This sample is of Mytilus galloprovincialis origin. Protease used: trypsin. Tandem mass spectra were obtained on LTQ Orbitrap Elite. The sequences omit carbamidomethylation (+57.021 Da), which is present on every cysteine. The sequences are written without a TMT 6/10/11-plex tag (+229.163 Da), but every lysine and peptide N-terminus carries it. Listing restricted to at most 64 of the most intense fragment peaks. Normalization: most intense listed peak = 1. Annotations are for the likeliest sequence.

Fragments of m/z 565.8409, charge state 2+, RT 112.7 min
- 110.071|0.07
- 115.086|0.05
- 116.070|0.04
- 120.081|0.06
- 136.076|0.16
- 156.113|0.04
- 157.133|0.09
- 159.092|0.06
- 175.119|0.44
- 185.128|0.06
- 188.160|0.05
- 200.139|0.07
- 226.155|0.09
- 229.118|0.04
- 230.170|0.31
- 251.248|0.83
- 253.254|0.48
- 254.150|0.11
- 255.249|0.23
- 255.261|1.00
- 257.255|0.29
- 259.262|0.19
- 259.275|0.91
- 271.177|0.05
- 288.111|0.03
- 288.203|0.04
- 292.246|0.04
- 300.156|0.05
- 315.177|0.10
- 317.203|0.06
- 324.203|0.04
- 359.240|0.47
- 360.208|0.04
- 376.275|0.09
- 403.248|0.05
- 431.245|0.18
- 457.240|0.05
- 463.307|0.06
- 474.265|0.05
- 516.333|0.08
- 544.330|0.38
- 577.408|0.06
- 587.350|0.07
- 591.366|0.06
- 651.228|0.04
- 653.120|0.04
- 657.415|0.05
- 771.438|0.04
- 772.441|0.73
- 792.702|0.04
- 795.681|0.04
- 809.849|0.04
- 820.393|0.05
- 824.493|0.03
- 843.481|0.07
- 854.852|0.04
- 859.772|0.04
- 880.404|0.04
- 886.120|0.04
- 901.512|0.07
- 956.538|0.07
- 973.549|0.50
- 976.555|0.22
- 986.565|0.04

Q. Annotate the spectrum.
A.
y1	175.12
y2	288.20
y3	359.24
y4	474.27
y5	587.35
b1	317.20
b2	431.25
b3	544.33
b4	657.42
b5	772.44
b6	843.48
y2-NH3	271.18
y4-NH3	457.24
a2	403.25
a3	516.33
int. LDA	300.16
intact tag	230.17

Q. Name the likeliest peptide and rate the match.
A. SNLLDAIR (99%)

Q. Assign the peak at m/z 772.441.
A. It is b5 at m/z 772.441: the first 5 residues (SNLLD), charge 1+.

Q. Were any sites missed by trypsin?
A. The peptide contains none.